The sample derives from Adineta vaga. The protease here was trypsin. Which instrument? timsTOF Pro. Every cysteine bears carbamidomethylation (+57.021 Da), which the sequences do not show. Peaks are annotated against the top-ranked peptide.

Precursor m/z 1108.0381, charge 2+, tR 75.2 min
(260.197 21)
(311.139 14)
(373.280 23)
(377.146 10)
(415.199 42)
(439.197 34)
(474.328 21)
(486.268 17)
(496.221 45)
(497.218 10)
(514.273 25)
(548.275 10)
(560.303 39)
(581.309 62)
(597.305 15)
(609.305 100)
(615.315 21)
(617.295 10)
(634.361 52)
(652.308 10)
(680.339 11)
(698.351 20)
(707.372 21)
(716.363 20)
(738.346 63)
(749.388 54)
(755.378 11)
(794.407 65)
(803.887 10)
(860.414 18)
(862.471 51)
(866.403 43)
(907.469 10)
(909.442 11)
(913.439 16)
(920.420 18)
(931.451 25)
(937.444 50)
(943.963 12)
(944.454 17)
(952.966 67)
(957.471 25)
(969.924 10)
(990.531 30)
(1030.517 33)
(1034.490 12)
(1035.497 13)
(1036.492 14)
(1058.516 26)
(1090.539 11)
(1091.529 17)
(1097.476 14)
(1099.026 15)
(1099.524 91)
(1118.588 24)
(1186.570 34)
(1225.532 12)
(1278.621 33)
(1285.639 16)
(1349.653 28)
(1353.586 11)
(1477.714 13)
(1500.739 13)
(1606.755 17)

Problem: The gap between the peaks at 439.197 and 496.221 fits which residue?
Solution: The spacing comes out at 57.024. That corresponds to glycine (G), residue mass 57.021.

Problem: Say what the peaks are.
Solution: 609.305 [b(5)]; 1099.524 [parent-NH3²⁺]; 952.966 [y(16)²⁺]; 738.346 [b(6)]; 581.309 [a(5)]; 749.388 [y(6)]; 634.361 [y(5)]; 862.471 [y(7)]; 937.444 [b(8)]; 496.221 [b(4)]; 866.403 [b(7)]; 439.197 [b(3)]; 1278.621 [y(10)]; 990.531 [y(8)]; 1349.653 [y(11)]; 1118.588 [y(9)]; 373.280 [y(3)]; 474.328 [y(4)]; 260.197 [y(2)]; 920.420 [b(8)-NH3]; 860.414 [y(14)²⁺]; 944.454 [y(16)-NH3²⁺]; 1606.755 [y(13)]; 1099.026 [parent-H2O²⁺]; 1097.476 [b(9)]; 311.139 [b(2)]; 1477.714 [y(12)]; 943.963 [y(16)-H2O²⁺]; 1034.490 [y(17)²⁺]; 1225.532 [b(10)]; 909.442 [a(8)]; 1353.586 [b(11)]; 803.887 [y(13)²⁺]

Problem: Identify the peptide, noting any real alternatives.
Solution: FYQGIEQACQQLDCTLLK
Match probability: 0.99

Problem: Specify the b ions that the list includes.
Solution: b2, b3, b4, b5, b6, b7, b8, b9, b10 and b11.

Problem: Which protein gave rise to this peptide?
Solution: Uncharacterized protein (EDS130_LOCUS27097, A0A814YVM8, Adineta ricciae), residues 783 to 800 (not unique: other genes encoding it, 11).

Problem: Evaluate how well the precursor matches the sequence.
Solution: Since the calculated m/z is 1108.0297, the error works out to +7.5 ppm.

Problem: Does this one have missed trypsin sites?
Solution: None were missed.